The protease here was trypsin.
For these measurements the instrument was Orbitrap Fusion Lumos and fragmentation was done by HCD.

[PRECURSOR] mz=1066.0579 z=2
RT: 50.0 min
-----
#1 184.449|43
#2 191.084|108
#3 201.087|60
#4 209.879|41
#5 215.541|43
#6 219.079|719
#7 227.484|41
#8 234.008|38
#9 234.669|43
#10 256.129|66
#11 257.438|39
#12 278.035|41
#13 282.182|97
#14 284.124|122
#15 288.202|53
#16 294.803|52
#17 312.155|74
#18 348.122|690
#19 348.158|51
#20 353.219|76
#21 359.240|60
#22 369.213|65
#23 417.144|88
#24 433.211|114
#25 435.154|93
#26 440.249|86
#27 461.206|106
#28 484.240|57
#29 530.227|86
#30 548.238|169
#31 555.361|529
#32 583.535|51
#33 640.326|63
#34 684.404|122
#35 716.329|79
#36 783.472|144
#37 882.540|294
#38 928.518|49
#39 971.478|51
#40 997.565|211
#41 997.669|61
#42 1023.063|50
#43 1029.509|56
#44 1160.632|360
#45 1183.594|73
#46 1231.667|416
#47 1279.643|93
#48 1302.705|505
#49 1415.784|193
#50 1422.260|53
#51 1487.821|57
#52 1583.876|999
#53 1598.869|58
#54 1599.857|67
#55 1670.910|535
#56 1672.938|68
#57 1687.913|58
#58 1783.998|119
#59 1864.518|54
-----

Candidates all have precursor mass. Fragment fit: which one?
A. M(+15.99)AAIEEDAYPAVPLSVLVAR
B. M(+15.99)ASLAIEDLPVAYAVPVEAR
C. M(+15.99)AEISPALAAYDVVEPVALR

Option C, M(+15.99)AEISPALAAYDVVEPVALR. A count of matched b and y ions gives 2 for A, 1 for B and 20 for C.

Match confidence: 99%
Fragment assignments: 191.084 [a(2)], 201.087 [int AE], 219.079 [b(2)], 256.129 [int SPA], 282.182 [int PAL], 284.124 [b(3)-CH4SO], 288.202 [y(2)], 348.122 [b(3)], 353.219 [int PALA], 359.240 [y(3)], 369.213 [int ISPA], 433.211 [a(4)], 461.206 [b(4)], 484.240 [b(5)-CH4SO], 530.227 [b(5)-H2O], 548.238 [b(5)], 555.361 [y(5)], 684.404 [y(6)], 716.329 [b(7)], 783.472 [y(7)], 882.540 [y(8)], 971.478 [b(10)], 997.565 [y(9)], 1160.632 [y(10)], 1231.667 [y(11)], 1302.705 [y(12)], 1415.784 [y(13)], 1583.876 [y(15)], 1670.910 [y(16)], 1783.998 [y(17)]